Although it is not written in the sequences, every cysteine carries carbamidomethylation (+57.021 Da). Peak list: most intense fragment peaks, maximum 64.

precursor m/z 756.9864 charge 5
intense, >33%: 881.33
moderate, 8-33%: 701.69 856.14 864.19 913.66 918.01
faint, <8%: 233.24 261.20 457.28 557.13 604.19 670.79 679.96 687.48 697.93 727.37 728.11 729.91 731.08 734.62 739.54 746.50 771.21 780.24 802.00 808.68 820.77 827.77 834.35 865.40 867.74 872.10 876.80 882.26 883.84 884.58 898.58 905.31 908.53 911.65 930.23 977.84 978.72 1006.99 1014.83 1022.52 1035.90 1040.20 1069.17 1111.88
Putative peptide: LFTSESVTEGHPDKIADQVSDAILDAILKDDPNAR
Conf.: fairly high
PTMs: none | Formula: C163H262N44O59 | Theoretical neutral mass: 3779.8854 Da | Mass error: +2.7 ppm | Share of listed intensity explained: 13% | Cleavages seen: 7 of 34 | Species: Staphylococcus aureus | Neutral mass: 3779.896 Da
Peak labels: 457.28 y4; 670.79 y12 2+; 727.37 y13 2+; 820.77 y15 2+; 864.19 y16 2+; 913.66 y17 2+; 977.84 y18 2+

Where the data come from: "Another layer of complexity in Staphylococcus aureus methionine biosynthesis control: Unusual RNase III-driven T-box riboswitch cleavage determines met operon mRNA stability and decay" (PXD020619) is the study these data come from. Species of origin: Staphylococcus aureus subsp. aureus str. Newman. Digestion enzyme: trypsin. Fragmentation was done with CID. Fragment masses are of low resolution, good to about 0.5 m/z.